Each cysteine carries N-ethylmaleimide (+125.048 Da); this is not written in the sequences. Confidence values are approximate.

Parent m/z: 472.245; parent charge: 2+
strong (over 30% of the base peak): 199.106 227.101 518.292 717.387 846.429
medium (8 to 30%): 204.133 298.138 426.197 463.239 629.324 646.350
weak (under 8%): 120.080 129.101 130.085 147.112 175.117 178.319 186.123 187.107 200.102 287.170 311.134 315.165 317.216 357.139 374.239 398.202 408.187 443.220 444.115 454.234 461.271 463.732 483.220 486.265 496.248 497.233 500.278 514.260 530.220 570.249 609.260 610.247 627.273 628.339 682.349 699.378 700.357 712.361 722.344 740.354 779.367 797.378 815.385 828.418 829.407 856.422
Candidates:
1) PEAQGSGIGK (0.99)
Modified residues: none | Elemental formula: C39H66N12O15 | Explained intensity: 94% | Bond coverage: 9 of 9 | Precursor neutral mass: 942.475 Da | Order taken from the database: none
What each peak is: 129.10 is y1-H2O, 130.09 is y1-NH3, 147.11 is y1, 186.12 is y2-H2O, 187.11 is y2-NH3, 199.11 is a2, 200.10 is int(AQ), 204.13 is y2, 227.10 is b2, 298.14 is b3, 315.17 is y7-NH3^2+, 317.22 is y3, 374.24 is y4, 398.20 is a4, 408.19 is b4-H2O, 426.20 is b4, 461.27 is y5, 463.24 is p-H2O^2+, 463.73 is p-NH3^2+, 483.22 is b5, 500.28 is y6-H2O, 518.29 is y6, 570.25 is b6, 609.26 is b7-H2O, 610.25 is b7-NH3, 627.27 is b7, 628.34 is y7-H2O, 629.32 is y7-NH3, 646.35 is y7, 699.38 is y8-H2O, 700.36 is y8-NH3, 712.36 is a8, 717.39 is y8, 722.34 is b8-H2O, 740.35 is b8, 779.37 is b9-H2O, 797.38 is b9, 828.42 is y9-H2O, 829.41 is y9-NH3, 846.43 is y9

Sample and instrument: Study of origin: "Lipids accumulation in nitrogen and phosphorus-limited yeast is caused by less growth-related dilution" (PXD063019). The study covers Yarrowia lipolytica and Rhodotorula toruloides. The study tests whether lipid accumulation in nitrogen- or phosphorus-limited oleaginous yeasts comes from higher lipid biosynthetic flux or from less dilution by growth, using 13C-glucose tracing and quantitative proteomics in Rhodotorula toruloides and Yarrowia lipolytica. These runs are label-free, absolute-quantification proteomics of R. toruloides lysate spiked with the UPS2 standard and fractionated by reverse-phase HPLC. Recorded for this sample: strain: IFO0880; material: cells; method: label-free data-dependent acquisition, Orbitrap Fusion Lumos. Proteins were digested with trypsin. How were the ions fragmented? By HCD.